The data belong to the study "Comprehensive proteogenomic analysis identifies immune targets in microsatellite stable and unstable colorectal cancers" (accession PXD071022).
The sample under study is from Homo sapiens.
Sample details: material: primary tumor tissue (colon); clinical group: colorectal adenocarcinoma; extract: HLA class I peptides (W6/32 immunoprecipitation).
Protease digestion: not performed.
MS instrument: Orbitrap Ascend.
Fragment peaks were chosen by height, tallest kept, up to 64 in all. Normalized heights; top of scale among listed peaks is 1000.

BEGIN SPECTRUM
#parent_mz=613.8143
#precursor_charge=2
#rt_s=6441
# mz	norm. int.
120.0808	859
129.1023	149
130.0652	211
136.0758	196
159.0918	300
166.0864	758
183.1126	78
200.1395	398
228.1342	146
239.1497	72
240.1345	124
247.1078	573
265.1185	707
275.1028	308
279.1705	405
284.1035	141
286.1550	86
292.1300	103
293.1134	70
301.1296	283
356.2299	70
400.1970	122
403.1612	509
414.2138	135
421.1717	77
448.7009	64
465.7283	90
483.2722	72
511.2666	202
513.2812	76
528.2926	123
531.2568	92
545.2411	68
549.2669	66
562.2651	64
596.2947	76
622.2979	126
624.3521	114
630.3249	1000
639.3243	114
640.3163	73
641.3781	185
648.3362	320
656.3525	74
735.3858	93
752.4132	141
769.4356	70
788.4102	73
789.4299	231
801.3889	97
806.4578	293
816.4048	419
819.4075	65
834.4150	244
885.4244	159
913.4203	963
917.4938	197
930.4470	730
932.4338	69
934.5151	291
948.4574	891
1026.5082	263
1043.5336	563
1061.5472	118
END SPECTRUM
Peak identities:
y1 166.0864
y2 279.1705
y6 806.4578
y7 934.5151
b2 293.1134
b3 421.1717
b4 549.2669
b5 648.3362
b6 834.4150
b7 948.4574
b8 1061.5472
y4-NH3 562.2651
y6-NH3 789.4299
y7-NH3 917.4938
b2-H2O 275.1028
b3-H2O 403.1612
b4-H2O 531.2568
b5-H2O 630.3249
b6-H2O 816.4048
b7-H2O 930.4470
b7-H2O++ 465.7283
b8-H2O 1043.5336
a2 265.1185
int. NL-CO 200.1395
int. NL 228.1342
int. VW 286.1550
int. YQ 292.1300
int. WN 301.1296
int. QKV 356.2299
int. VWN 400.1970
int. WNL 414.2138
int. VWNL 513.2812
int. KVWN 528.2926
imm. F 120.0808
imm. Y 136.0758
imm. W 159.0918
Candidate: EYQKVWNLF
P(correct): 99%
Formula: C60H83N13O15
Bond coverage: 7 of 8
Species: Homo sapiens
Residues whose order the peaks leave open: E1-Y2